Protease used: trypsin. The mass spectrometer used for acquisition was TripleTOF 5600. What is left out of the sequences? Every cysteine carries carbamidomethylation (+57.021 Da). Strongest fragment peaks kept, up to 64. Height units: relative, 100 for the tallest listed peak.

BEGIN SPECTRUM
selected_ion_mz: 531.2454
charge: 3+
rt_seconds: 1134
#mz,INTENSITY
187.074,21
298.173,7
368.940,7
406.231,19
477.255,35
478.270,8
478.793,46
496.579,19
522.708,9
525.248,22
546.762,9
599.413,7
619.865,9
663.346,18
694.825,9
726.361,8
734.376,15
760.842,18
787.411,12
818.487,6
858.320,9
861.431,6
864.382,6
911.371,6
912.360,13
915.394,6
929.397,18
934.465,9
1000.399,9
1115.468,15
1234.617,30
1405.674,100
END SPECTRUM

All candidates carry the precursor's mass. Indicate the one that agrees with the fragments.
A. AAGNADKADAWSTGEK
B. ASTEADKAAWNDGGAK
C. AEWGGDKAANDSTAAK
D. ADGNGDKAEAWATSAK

It's D: ADGNGDKAEAWATSAK. The b and y ion matches total 2 for A, 1 for B, 3 for C and 11 for D.

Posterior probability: 0.99
Interpreted peaks: [(1405.674, "y14"), (477.255, "y5"), (1234.617, "y12"), (525.248, "prec-H2O³⁺"), (187.074, "b2"), (406.231, "y4"), (663.346, "y6"), (760.842, "y15²⁺"), (929.397, "b10"), (734.376, "y7"), (1115.468, "b11"), (912.360, "b10-NH3"), (694.825, "y14-NH3²⁺"), (934.465, "y9"), (911.371, "b10-H2O")]